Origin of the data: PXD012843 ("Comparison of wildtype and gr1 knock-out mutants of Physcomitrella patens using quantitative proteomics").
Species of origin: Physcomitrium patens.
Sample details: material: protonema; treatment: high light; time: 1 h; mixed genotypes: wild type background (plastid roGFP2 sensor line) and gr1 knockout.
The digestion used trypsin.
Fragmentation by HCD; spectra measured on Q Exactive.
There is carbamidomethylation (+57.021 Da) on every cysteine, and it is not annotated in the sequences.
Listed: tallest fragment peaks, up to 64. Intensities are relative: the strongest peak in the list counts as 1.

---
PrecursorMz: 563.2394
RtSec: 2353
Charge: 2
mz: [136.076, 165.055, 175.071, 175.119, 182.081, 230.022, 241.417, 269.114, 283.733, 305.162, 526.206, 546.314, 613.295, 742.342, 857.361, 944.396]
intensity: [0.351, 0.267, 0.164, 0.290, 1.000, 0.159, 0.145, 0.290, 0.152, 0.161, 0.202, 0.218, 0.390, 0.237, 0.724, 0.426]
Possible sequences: {"RPETEEDSY": "almost certain"}
PTMs: none | Chemical formula: C46H68N12O21 | Share of listed intensity explained: 66% | Cleavages seen: 4 of 8 | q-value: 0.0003 | From protein: ACT domain-containing protein (LOC112292706, A0A2K1JCN7) | Position in protein: 296-304 | Measured neutral mass: 1124.464 Da | Order not shown by the fragments: R1-E5
Annotated peaks: 182.081 -> y1, 269.114 -> y2, 613.295 -> b5, 742.342 -> b6, 857.361 -> b7, 944.396 -> b8, 136.076 -> immonium Y